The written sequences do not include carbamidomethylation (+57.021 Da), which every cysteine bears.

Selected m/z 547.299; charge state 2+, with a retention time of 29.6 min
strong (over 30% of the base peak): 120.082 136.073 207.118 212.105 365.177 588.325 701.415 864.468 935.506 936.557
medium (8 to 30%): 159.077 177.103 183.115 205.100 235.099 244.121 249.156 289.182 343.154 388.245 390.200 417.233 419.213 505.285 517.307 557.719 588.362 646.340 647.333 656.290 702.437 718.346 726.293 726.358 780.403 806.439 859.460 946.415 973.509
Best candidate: ASAYIAEVAAK
Reliability: 0.99
Also possible: n/a
PTMs: none; Backbone bonds with an ion: 6 of 10; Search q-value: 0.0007; Residues whose order the peaks leave open: A1-S2, A6-E7, A9-K11
Labelled peaks:
- 136.073: imm(Y)
- 159.077: b2
- 212.105: b3-H2O
- 289.182: y3
- 388.245: y4
- 588.325: y6
- 701.415: y7
- 864.468: y8
- 935.506: y9

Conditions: Proteins were cut into peptides with trypsin. The instrument was Orbitrap Fusion.